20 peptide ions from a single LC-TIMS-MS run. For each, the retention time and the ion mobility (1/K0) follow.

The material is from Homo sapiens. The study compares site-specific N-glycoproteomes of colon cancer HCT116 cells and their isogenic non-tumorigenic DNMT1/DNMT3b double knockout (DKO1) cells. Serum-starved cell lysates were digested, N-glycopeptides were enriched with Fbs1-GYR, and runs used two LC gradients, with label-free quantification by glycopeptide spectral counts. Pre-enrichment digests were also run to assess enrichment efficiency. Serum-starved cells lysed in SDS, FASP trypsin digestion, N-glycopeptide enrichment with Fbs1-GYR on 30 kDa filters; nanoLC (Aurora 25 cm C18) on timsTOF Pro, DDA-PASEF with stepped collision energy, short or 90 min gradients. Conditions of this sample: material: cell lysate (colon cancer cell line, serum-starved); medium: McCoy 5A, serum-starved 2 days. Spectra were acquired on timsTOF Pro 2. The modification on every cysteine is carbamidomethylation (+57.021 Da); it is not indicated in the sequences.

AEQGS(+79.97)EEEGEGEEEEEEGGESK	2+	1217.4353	12.8	1.169
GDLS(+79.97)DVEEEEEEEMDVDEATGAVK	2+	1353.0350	41.8	1.287
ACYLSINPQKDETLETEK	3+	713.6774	26.0	0.875
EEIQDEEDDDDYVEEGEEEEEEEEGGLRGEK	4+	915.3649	30.9	1.078
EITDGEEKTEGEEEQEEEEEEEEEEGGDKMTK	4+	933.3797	20.5	1.083
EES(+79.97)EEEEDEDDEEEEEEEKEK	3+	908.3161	13.7	0.921
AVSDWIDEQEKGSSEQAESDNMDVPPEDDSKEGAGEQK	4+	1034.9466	28.2	0.936
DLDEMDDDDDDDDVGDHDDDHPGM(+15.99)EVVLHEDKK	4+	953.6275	22.6	0.999
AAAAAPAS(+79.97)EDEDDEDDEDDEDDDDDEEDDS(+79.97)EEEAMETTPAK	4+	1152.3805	31.3	1.035
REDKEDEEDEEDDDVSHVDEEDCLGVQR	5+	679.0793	20.5	0.796
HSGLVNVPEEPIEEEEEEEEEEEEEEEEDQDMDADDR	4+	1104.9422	36.5	1.147
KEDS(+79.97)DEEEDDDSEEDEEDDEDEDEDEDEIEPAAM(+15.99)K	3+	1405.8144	23.9	1.110
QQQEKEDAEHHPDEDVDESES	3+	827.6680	8.7	0.880
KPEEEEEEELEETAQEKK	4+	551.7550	16.3	0.790
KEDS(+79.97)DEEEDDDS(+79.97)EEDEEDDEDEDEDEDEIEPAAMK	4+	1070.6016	31.6	1.010
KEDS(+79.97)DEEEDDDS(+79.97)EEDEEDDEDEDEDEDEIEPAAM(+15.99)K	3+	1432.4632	26.8	1.110
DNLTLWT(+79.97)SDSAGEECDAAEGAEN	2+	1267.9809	44.2	1.257
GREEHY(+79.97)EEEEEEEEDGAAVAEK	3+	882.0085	19.3	0.885
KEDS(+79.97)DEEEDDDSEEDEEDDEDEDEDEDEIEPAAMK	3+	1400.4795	28.8	1.112
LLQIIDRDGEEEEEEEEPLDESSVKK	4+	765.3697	29.3	0.948